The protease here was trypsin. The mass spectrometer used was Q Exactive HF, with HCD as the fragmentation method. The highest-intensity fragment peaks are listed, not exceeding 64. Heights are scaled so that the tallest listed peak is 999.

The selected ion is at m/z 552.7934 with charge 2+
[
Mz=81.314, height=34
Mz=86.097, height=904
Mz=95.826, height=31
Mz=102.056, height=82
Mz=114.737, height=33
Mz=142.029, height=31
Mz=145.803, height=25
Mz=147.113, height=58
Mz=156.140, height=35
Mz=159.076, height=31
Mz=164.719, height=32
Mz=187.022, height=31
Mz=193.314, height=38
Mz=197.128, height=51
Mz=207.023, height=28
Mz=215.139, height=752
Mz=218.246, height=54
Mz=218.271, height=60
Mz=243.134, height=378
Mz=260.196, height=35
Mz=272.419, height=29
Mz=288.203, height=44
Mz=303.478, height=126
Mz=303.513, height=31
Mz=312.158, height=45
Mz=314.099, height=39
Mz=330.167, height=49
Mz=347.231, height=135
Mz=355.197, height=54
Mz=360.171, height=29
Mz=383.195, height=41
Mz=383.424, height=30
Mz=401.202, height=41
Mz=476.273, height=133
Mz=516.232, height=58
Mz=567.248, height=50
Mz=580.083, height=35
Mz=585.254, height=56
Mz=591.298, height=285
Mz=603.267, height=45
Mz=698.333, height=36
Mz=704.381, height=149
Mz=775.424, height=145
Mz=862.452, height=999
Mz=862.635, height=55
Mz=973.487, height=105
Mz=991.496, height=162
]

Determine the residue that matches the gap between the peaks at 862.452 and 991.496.
The residue matching the gap of 129.044 is glutamate (E), residue mass 129.043.

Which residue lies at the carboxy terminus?
Lysine, symbol K.

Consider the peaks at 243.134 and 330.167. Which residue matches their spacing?
gap=87.033; residue=serine (S); residue mass=87.032

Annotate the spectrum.
y1 +K at 147.113 | y2 +I at 260.196 | y3 +S at 347.231 | y4 +E at 476.273 | y5 +D at 591.298 | y6 +I at 704.381 | y7 +A at 775.424 | y8 +S at 862.452 | y9 +E at 991.496 | b2 +LE at 243.134 | b3 +S at 330.167 | b4 +A at 401.202 | y9-H2O at 973.487 | b3-H2O at 312.158 | b4-H2O at 383.195 | a2 at 215.139 | int SA at 159.076 | imm. L/I at 86.097 | imm. E at 102.056

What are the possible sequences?
LESAIDESIK 99%

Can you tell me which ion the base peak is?
The ion y8 accounts for m/z 862.452: the last 8 residues (SAIDESIK), charge 1+.

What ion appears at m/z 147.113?
m/z 147.113 is labelled y1, which refers to the last residue (K), charge 1+.

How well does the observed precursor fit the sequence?
The computed m/z is 552.7928; the error is therefore +1.1 ppm.